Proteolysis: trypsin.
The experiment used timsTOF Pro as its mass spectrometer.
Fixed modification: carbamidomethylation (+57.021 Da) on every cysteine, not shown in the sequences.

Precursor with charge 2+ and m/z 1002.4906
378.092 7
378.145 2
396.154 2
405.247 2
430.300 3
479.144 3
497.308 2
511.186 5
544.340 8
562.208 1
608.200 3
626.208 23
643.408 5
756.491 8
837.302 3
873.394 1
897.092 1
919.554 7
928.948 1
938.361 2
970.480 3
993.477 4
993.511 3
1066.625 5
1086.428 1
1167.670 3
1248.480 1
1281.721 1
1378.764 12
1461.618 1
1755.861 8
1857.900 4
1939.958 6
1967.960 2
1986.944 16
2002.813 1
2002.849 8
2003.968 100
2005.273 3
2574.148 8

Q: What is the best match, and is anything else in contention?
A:
  FTM(ox)DDPNTFYLVNGLLK [near certain, 99%]

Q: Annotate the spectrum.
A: 2003.968 precursor | 626.208 b5 | 1378.764 y12 | 544.340 y5 | 1755.861 y15 | 756.491 y7 | 919.554 y8 | 378.092 int. M(ox)DD | 1066.625 y9 | 511.186 b4 | 643.408 y6 | 993.477 precursor-H2O++ | 837.302 b7 | 1167.670 y10 | 608.200 b5-H2O | 430.300 y4 | 479.144 int. TM(ox)DD | 396.154 b3 | 938.361 b8 | 378.145 b3-H2O | 1248.480 b10 | 1281.721 y11 | 562.208 b5-CH4SO | 928.948 y16++

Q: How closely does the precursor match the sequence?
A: By calculation the m/z is 1002.4928, which means an error of -2.2 ppm.

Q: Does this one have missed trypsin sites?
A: There are none.